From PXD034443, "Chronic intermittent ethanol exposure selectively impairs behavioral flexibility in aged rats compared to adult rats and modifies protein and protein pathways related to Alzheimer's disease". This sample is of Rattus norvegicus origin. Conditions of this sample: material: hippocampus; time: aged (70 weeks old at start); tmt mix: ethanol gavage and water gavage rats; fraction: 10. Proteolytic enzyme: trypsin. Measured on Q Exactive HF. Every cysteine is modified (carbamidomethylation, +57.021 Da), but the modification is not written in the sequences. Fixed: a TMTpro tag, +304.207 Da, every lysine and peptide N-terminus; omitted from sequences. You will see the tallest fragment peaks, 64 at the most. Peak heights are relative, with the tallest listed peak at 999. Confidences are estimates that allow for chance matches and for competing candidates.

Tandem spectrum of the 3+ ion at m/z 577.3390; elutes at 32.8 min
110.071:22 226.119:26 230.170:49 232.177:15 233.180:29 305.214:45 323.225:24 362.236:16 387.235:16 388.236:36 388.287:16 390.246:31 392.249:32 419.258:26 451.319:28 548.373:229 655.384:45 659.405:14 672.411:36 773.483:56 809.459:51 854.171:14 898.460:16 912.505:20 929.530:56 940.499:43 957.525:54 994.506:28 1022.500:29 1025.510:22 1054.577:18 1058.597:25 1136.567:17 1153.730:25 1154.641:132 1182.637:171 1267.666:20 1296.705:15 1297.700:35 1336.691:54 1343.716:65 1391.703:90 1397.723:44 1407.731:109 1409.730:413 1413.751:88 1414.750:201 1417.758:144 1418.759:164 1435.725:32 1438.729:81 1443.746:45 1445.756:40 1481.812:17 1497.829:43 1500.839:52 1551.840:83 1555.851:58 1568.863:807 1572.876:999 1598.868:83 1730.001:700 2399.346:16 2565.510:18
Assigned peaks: {"451.32": "y1", "548.37": "y2", "773.48": "y4", "1058.60": "y7", "362.24": "b1", "419.26": "b2", "672.41": "b4", "957.53": "b7", "1054.58": "b8", "1182.64": "b9", "659.41": "y3-NH3", "655.38": "b4-NH3", "809.46": "b6-NH3", "940.50": "b7-NH3", "929.53": "a7", "1154.64": "a9", "1730.00": "precursor", "305.21": "tag ion"}
Proposed peptides: {"GGPRPGMPQPK": 0.90}
Mods: only the fixed ones; Mass error: -0.2 ppm; Explained intensity: 29%; Residues whose order the peaks leave open: P3-R4, P5-M7